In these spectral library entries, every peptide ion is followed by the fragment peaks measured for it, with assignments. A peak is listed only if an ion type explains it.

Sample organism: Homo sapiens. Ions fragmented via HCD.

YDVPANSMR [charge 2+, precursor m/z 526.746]
87.056 1 imm. N
88.040 3 imm. D
104.053 10 imm. M
112.087 2 imm. R-17
136.076 31 imm. Y
141.102 5 PA-28 internal
169.097 5 PA internal
175.119 13 y1
187.108 15 DV-28 internal
215.102 3 DV internal
219.079 1 SM internal
251.103 20 a2
279.098 59 b2
283.140 2 PAN internal
338.165 29 y6^2
370.173 1 PANS internal
378.166 1 b3
387.700 2 y7^2
393.192 1 y3
507.236 8 y4
578.272 14 y5
657.316 1 y6-18
658.298 5 y6-17
675.324 100 y6
774.392 11 y7
889.422 8 y8
Probability correct: 99%

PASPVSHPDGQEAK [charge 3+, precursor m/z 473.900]
110.071 23 imm. H
129.102 53 y1-18
130.086 21 y1-17
141.101 55 a2
147.112 44 y1
169.096 49 b2
186.086 11 GQ internal
187.107 25 VS internal
218.148 17 y2
256.127 21 b3
372.676 16 y7^2
388.860 12 y11^3
468.224 14 precursor-17^3
532.268 21 y5
582.782 50 y11^2
626.303 28 y12^2
661.812 28 y13^2
744.348 100 y7
Probability correct: 99%

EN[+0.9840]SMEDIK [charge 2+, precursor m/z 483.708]
129.103 26 y1-18
130.087 23 y1-17
147.113 54 y1
175.071 5 N[+0.9840]S-28 internal
185.055 1 N[+0.9840]S-18 internal
191.085 9 SM-28 internal
201.069 1 SM-18 internal
203.067 2 N[+0.9840]S internal
219.080 5 SM internal
227.066 23 b2-18
242.186 10 y2-18
245.076 6 b2
260.197 100 y2
261.091 13 ME internal
314.099 49 b3-18
318.157 2 y5^2
348.122 2 SME internal
361.674 3 y6^2
375.224 50 y3
376.117 19 MED internal
410.182 2 y7-18^2
419.187 2 y7^2
445.137 11 b4-18
463.147 6 b4
486.258 35 y4-18
489.203 2 MEDI internal
504.267 92 y4
574.177 8 b5-18
617.301 2 y5-18
635.308 78 y5
689.202 5 b6-18
704.326 7 y6-18
722.339 31 y6
819.349 2 y7-18
837.365 14 y7
Probability correct: 99%

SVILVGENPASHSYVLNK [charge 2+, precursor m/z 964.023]
129.103 13 y1-18
147.114 4 y1
159.114 30 a2
187.109 30 b2
227.177 7 IL internal
261.157 44 y2
282.183 7 b3-18
300.193 100 b3
326.246 7 VIL internal
374.242 34 y3
385.283 8 a4
395.267 33 b4-18
413.278 67 b4
473.311 20 y4
494.337 24 b5-18
512.346 10 b5
1115.589 65 y10
1229.636 27 y11
1358.678 8 y12
1415.702 68 y13
1514.766 9 y14
1553.803 24 b15
1666.877 11 b16
Probability correct: 99%

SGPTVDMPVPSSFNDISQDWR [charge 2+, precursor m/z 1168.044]
120.082 10 imm. F
175.120 35 y1
238.121 25 GPT-18 internal
256.132 11 GPT internal
325.153 65 b4-18
343.164 13 b4
361.200 90 y2
413.205 39 PTVD internal
424.226 68 b5-18
444.209 11 DISQ internal
476.225 17 y3
539.247 39 b6-18
557.257 30 b6
604.287 10 y4
670.289 54 b7-18
688.302 22 b7
691.320 31 y5
726.332 16 y12^2
726.837 17 y12^2 isotope
804.407 26 y6
824.397 9 y14^2
866.415 9 b9-18
884.424 27 b9
1267.578 10 y10
1451.664 100 y12
1647.787 71 y14
Probability correct: 99%

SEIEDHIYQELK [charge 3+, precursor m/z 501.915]
110.072 14 imm. H
129.103 31 y1-18
130.087 19 y1-17
136.076 4 imm. Y
147.113 38 y1
189.087 100 a2
199.071 4 b2-18
215.139 16 EI-28 internal
217.082 58 b2
225.099 3 DH-28 internal
243.134 8 EI internal
245.076 4 ED internal
253.093 6 DH internal
260.197 30 y2
389.237 4 y3
465.756 17 y7^2
495.220 16 IEDH internal
517.299 4 y4
523.269 12 y8^2
578.786 26 y9-18^2
587.790 24 y9^2
644.333 57 y10^2
680.361 35 y5
699.854 12 y11-18^2
793.443 26 y6
1045.538 6 y8
Probability correct: 99%